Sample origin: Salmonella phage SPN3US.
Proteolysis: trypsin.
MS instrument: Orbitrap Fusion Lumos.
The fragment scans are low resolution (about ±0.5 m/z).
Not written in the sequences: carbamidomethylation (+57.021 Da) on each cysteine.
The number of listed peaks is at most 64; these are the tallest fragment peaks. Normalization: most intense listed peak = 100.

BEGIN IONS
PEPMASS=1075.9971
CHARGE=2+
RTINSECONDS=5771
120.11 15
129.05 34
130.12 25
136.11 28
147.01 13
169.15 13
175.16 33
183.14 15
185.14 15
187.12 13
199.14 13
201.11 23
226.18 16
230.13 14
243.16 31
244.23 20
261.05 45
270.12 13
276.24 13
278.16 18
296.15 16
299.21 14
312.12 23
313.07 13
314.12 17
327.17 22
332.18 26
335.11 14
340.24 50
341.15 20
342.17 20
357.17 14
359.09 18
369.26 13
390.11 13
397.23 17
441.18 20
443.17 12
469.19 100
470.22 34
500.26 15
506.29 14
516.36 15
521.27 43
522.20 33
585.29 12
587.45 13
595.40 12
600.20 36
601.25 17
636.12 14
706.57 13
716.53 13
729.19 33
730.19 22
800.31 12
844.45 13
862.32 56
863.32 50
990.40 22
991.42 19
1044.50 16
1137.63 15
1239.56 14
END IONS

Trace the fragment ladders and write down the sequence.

The neutral mass calculated from the precursor m/z 1075.9971 and charge 2+ is 2149.980 Da.

The y ions, taken from the C-terminus, build up from water plus a proton (19.018):
y1 147.01: +127.99 = K/Q
y2 278.16: +131.15 = M
y3 335.11: +56.95 = G
y4 521.27: +186.16 = W
y5 636.12: +114.85 = D
y7 862.32: +226.20 = perhaps E + P, or L/I + L/I (order unknown)
y8 990.40: +128.08 = K/Q
y9 1137.63: +147.23 = F
Interval from the last y ion to the full peptide (MH+): 1013.36 = an unassigned stretch

The b-ion series, read from the N-terminus, with a start of 1.007 (one proton):
b 340.24: +339.23 = an unassigned stretch
b 469.19: +128.95 = E
b 600.20: +131.01 = M
b 729.19: +128.99 = E
b 800.31: +71.12 = A

From b 800.31, y 1137.63 and the neutral mass: 214.05 = perhaps D + V, or L/I + T (order unknown)

Together the steps give (339.23 Da)EMEA(214.05 Da)F(K/Q)(226.20 Da)DWGM(K/Q), with each open stretch written as its mass.

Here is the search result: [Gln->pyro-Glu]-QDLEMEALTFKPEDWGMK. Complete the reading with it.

[Gln->pyro-Glu]-QDL accounts for the 339.23 gap (calc. 339.143).
LT accounts for the 214.05 gap (calc. 214.132).
PE accounts for the 226.20 gap (calc. 226.095).
Its calculated mass is 2149.970 Da, and the precursor gives 2149.980.

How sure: very strong
Fragment assignments:
b4: 469.19
y7: 862.32
b3: 340.24
y2-NH3: 261.05
y4: 521.27
b5: 600.20
b4 iso1: 470.22
y1-H2O: 129.05
b6: 729.19
a3: 312.12
y8: 990.40
a4: 441.18
y2: 278.16
b5 iso1: 601.25
y9: 1137.63
F immonium: 120.11
y3: 335.11
y5: 636.12
y1: 147.01
a2: 199.14
b7: 800.31